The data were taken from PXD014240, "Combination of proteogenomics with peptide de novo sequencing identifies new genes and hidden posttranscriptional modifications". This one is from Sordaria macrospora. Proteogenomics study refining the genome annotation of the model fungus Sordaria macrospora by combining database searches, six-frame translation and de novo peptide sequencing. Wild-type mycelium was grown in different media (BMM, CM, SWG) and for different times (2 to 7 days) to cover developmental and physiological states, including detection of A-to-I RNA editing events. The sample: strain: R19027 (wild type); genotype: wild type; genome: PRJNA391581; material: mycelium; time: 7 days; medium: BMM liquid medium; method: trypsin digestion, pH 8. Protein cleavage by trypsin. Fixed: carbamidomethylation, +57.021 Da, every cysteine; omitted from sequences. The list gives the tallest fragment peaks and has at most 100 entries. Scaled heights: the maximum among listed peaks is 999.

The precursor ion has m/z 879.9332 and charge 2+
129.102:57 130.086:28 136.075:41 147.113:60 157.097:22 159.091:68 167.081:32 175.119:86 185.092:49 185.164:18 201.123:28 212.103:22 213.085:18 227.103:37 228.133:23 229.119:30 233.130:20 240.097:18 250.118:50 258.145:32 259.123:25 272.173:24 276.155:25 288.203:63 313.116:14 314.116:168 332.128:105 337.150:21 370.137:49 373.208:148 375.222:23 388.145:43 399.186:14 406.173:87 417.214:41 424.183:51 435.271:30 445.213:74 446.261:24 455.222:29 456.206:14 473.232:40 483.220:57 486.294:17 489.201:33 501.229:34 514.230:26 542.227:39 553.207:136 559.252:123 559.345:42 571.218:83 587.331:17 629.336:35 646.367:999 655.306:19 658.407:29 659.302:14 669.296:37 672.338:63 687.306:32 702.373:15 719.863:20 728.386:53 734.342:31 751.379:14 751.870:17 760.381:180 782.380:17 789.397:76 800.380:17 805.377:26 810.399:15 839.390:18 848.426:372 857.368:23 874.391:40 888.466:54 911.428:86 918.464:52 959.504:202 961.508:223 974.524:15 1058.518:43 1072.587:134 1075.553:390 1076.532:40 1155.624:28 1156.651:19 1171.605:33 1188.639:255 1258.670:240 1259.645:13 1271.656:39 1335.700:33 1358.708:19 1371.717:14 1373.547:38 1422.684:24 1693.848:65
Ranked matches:
1. (-17.03)-QQPSM(+15.99)LNLSDPNFLR (90%)
Modifications: cyclisation to pyroglutamate on the N-terminus and oxidation on M5 | Elemental formula: C76H119N21O25S | Theoretical neutral mass: 1757.8407 Da | Mass error: +6.4 ppm | Intensity explained: 61% | Cleavages seen: 11 of 14 | Protein's organism: Sordaria macrospora
Peak identities:
ion	m/z
y5	646.367
y9	1075.553
y7	848.426
y10	1188.639
y8	961.508
y13++	760.381
internal PSM(+15.99)-H2O	314.116
b5-H2O	553.207
internal PSM(+15.99)LN	559.252
internal PSM(+15.99)	332.128
b4-H2O	406.173
b8	911.428
y1	175.119
b5	571.218
internal PSM(+15.99)L	445.213
y2	288.203
internal PSM(+15.99)LNL	672.338
y13-CH4SO++	728.386
b4	424.183
internal PS	185.092
y9-NH3	1058.518
y5-NH3	629.336
y10-NH3	1171.605
internal PS-H2O	167.081
b7-CH4SO	734.342
y3	435.271
internal LS	201.123
internal LN	228.133
a2	212.103
internal PS-CO	157.097
b3	337.150
y12-CH4SO	1358.708
b2	240.097
internal DP	213.085
y13-NH3++	751.870
y13-H2O++	751.379